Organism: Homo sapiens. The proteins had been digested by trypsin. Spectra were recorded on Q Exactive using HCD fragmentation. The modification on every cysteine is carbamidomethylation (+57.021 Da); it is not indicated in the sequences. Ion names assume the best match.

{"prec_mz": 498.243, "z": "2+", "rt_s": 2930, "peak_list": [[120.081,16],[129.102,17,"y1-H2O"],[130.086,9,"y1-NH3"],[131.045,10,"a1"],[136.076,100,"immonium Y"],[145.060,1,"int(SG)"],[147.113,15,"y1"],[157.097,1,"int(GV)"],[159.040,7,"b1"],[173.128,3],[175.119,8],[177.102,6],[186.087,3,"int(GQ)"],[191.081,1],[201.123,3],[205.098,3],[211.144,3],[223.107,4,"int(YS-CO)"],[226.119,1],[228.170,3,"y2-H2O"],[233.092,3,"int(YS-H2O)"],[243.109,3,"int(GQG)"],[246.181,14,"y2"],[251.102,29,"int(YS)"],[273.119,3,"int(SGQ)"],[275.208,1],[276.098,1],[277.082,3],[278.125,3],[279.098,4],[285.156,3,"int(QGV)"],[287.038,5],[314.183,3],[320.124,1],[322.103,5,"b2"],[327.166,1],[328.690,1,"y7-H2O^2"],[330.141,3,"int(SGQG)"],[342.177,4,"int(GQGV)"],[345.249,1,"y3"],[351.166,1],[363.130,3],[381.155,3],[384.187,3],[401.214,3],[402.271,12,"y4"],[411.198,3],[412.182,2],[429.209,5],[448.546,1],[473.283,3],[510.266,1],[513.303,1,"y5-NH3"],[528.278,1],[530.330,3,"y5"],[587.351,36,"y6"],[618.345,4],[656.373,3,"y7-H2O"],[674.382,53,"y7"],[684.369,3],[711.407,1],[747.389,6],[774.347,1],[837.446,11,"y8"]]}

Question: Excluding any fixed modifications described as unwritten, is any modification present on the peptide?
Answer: Yes. To be listed: carbamylation on the N-terminus.

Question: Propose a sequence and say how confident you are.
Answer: (+43.01)-DYSGQGVVK (0.90)

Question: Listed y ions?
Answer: y1, y2, y3, y4, y5, y6, y7 and y8.